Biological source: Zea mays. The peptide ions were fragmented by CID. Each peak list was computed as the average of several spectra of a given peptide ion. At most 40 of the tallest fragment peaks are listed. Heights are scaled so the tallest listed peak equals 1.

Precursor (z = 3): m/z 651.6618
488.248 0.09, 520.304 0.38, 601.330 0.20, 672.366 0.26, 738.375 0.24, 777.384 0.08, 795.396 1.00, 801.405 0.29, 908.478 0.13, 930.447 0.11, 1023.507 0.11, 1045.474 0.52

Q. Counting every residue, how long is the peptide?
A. The peptide has 17 residues.

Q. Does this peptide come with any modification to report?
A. Modifications to report: none.

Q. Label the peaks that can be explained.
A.
* 520.304 = y4+
* 738.375 = y6+
* 795.396 = y7+
* 908.478 = y8+
* 1023.507 = y9+
* 488.248 = b4+
* 601.330 = b5+
* 672.366 = b6+
* 801.405 = b7+
* 930.447 = b8+
* 1045.474 = b9+
* 777.384 = y7-H2O+

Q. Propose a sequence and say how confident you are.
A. KLDMLAEEDLGSMPYLK
How sure: near certain
Also possible: none in contention

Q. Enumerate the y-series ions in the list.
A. y4, y6, y7, y8 and y9.